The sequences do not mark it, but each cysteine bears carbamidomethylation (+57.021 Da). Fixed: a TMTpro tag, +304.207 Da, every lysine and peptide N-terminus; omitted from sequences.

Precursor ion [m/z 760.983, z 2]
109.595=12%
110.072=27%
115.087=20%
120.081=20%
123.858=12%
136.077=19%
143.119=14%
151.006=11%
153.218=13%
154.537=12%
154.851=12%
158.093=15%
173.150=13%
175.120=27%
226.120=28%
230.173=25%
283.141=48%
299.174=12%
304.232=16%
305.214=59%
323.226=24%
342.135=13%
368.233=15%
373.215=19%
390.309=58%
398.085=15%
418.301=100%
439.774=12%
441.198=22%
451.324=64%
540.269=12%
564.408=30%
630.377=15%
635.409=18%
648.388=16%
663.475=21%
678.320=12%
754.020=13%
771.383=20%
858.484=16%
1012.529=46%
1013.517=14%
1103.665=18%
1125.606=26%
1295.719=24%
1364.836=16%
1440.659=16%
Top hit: LPDEVVLK [probable, 95%]
Molecular formula: C58[13C]14H123N11[15N]4O19
Theoretical neutral mass: 1519.9471 Da
Explained intensity: 38%
Cleavages seen: 5 of 7
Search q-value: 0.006
Source protein: F-box only protein 11 (Fbxo11, Q7TPD1)
Residues: 162-169
Precursor neutral mass: 1519.951 Da
Order not shown by the fragments: P2-D3, E4-V5
Peak assignments: b1 at 418.301, y1 at 451.324, tag ion at 305.214, a1 at 390.309, y2 at 564.408, int PDEV at 441.198, y3 at 663.475, y7 at 1103.665, b5 at 858.484, b3 at 630.377, int PDEVV at 540.269

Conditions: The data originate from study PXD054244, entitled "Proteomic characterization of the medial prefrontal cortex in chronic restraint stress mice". Sample organism: Mus musculus. The sample: material: medial prefrontal cortex. Enzyme: trypsin. Run on Orbitrap Fusion Lumos.